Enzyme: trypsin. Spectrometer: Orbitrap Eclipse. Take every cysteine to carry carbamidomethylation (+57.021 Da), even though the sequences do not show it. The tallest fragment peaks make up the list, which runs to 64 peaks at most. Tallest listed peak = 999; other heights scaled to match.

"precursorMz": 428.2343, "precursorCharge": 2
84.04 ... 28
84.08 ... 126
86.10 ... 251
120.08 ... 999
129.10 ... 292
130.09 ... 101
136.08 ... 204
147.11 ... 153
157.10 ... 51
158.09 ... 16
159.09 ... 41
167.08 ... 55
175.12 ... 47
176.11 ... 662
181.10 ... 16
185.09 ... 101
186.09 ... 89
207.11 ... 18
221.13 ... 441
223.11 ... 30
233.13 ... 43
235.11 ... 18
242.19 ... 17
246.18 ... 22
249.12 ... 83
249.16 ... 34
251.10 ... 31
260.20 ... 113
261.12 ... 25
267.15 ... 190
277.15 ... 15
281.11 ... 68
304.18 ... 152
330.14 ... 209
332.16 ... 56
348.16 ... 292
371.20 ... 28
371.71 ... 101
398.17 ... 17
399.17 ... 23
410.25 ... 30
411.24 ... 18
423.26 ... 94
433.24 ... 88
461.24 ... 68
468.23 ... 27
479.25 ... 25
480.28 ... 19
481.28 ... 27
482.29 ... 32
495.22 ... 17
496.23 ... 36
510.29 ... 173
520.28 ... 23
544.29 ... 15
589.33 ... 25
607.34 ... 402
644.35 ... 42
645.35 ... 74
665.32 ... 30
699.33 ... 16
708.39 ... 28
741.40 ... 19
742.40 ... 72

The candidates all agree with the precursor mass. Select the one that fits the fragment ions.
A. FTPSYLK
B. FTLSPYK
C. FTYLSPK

A: FTPSYLK. b and y ion matches: 8 for A, 5 for B and 5 for C.

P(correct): 0.99
Assigned peaks: {"K-NH3 immonium": 84.08, "L/I immonium": 86.10, "F immonium": 120.08, "y1-H2O": 129.10, "y1-NH3": 130.09, "Y immonium": 136.08, "y1": 147.11, "int. PS-CO": 157.10, "int. PS-H2O": 167.08, "int. PS": 185.09, "a2": 221.13, "int. SY-CO": 223.11, "y2-H2O": 242.19, "b2": 249.12, "int. YL-CO": 249.16, "int. SY": 251.10, "y2": 260.20, "int. YL": 277.15, "y5++": 304.18, "int. PSY-H2O": 330.14, "int. PSY": 348.16, "y3": 423.26, "int. PSYL": 461.24, "y4": 510.29, "y5-H2O": 589.33, "y5": 607.34, "y6": 708.39}